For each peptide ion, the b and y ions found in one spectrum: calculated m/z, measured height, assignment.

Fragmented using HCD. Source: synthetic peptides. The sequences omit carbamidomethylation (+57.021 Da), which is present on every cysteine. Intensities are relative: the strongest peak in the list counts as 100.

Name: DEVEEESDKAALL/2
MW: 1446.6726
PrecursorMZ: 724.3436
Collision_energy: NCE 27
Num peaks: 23
132.102 18 y1
245.077 100 b2
245.186 54 y2
316.223 2 y3
344.145 32 b3
473.188 15 b4
515.355 5 y5
531.217 11 b9++
566.736 17 b10++
602.230 14 b5
630.382 6 y6
658.796 2 b12++
717.414 16 y7
731.273 10 b6
818.305 3 b7
846.457 15 y8
933.332 4 b8
975.499 21 y9
1061.427 5 b9
1104.542 26 y10
1132.464 19 b10
1203.501 81 b11
1316.585 10 b12

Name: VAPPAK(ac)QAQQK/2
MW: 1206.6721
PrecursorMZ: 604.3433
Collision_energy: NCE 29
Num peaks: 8
147.113 1 y1
171.113 1 b2
470.764 7 y8++
519.291 100 y9++
554.809 1 y10++
843.468 1 y7
940.521 6 y8
1037.574 4 y9

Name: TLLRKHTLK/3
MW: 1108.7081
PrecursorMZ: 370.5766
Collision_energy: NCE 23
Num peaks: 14
147.113 7 y1
215.139 11 b2
249.655 8 y4++
260.197 2 y2
361.245 7 y3
375.243 7 b6++
391.753 3 y6++
425.767 2 b7++
448.295 100 y7++
482.309 7 b8++
498.303 3 y4
504.837 31 y8++
612.419 9 b5
749.478 5 b6

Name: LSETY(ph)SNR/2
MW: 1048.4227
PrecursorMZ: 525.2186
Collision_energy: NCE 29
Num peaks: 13
175.119 5 y1
201.123 31 b2
289.162 5 y2
330.166 3 b3
360.639 12 y5++
376.194 16 y3
425.161 10 y6++
431.214 3 b4
468.677 20 y7++
619.224 36 y4
720.271 84 y5
849.314 43 y6
936.346 100 y7

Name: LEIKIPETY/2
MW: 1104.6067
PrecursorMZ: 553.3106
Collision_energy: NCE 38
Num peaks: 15
182.081 100 y1
243.134 94 b2
283.129 65 y2
356.218 19 b3
412.171 4 y3
484.313 35 b4
509.224 83 y4
597.397 47 b5
622.308 8 y5
694.450 3 b6
750.403 8 y6
823.492 8 b7
863.487 9 y7
924.540 3 b8
992.530 1 y8

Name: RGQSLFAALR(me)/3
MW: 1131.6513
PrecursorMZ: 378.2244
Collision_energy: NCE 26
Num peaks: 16
189.135 18 y1
214.130 3 b2
215.114 3 b4++
222.650 2 y4++
271.656 1 b5++
296.184 6 y5++
302.219 15 y2
342.188 11 b3
373.256 54 y3
429.220 95 b4
444.293 100 y4
542.305 82 b5
591.361 100 y5
689.373 22 b6
704.445 1 y6
760.410 2 b7

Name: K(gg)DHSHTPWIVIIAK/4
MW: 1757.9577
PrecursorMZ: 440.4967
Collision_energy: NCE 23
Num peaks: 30
147.113 12 y1
166.121 1 y3++
218.150 21 y2
222.663 7 y4++
248.119 1 b3++
272.197 13 y5++
328.739 4 y6++
331.234 40 y3
360.165 2 b5++
368.505 19 b8+++
406.200 1 b9+++
410.688 8 b6++
439.223 4 b10+++
444.318 87 y4
459.215 5 b7++
470.305 19 y8++
495.231 6 b3
520.829 2 y9++
543.386 91 y5
552.255 100 b8++
608.797 65 b9++
632.874 2 y11++
656.471 22 y6
658.331 24 b10++
714.873 5 b11++
719.322 2 b5
820.370 7 b6
842.550 3 y7
939.603 6 y8
1103.502 2 b8